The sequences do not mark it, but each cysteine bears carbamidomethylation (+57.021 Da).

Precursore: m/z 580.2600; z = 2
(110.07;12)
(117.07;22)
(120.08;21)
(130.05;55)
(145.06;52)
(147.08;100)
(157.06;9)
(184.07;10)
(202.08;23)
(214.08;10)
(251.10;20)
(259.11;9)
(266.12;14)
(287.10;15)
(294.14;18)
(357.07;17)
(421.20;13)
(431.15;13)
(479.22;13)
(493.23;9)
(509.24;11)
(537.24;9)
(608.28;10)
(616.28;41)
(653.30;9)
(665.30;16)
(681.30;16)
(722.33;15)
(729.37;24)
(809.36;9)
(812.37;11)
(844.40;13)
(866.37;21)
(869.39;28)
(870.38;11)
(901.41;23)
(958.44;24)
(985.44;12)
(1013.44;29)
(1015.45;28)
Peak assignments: 147.08 [y1 +Q] | 294.14 [y2 +F] | 479.22 [y4 +QG] | 616.28 [y5 +H] | 729.37 [y6 +I] | 844.40 [y7 +D] | 901.41 [y8 +G] | 958.44 [y9 +G] | 1015.45 [y10 +G] | 145.06 [b2 +SG] | 202.08 [b3 +G] | 259.11 [b4 +G] | 431.15 [b6 +GD] | 681.30 [b8 +IH] | 809.36 [b9 +Q] | 866.37 [b10 +G] | 1013.44 [b11 +F] | 130.05 [y1-NH3] | 184.07 [b3-H2O] | 117.07 [a2] | 653.30 [a8] | 266.12 [internal-HQ] | 287.10 [internal-GGGD] | 110.07 [immonium H] | 120.08 [immonium F]
Assignment: SGGGGDIHQGFQ
P(correct): 0.99
Other contenders: none in contention
Formula: C48H70N16O18
Monoisotopic mass: 1158.5054 Da
Backbone bonds with an ion: 10 of 11
Organism: Homo sapiens
Neutral mass: 1158.505 Da

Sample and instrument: The sample is from Homo sapiens. Fragmentation technique: HCD.